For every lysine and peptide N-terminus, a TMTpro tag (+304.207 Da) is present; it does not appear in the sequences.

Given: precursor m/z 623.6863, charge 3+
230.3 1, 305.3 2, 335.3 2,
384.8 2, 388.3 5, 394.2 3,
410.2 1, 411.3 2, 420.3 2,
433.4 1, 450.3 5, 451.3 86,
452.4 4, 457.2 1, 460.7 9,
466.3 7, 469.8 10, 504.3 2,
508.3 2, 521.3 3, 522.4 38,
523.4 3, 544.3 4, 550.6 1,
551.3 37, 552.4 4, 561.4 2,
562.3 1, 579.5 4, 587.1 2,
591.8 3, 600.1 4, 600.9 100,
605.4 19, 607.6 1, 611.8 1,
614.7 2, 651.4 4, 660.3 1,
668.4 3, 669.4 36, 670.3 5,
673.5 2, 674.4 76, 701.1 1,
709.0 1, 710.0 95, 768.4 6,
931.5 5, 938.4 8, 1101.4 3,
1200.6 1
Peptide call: M(ox)ATNTVYVFAK
ID confidence: very high, 99%
Mods: oxidation on M1
Precursor mass error: +0.4 ppm
Intensity explained: 58%
Bonds covered: 5 of 10
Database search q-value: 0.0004
Taxon: Mus musculus
Neutral mass: 1868.037 Da
Residues the ladder does not order: M1-V6
Fragment annotation:
b8^2 600.9
y1 451.3
y2 522.4
b7^2 551.3
y3 669.4
b6^2 469.8
b6-H2O^2 460.7
b6 938.4
y5^2 466.3
y4 768.4
y5 931.5
y3 13C 670.3
y3-H2O 651.4
b7 1101.4
b8-H2O^2 591.8
y4^2 384.8
b8 1200.6

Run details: Sample: Mus musculus. Recorded for this sample: strain: E14 embryonic stem cells, DPY30-mAID; material: cells; extract: immunoprecipitate; mixed conditions: vehicle (DMSO) 0 h and auxin 8 h; anti-RNA polymerase II and IgG control pull-downs. The protease used was trypsin. Recorded with CID fragmentation (instrument: Orbitrap Fusion Lumos). MS2 resolution: low (0.5 m/z tolerance).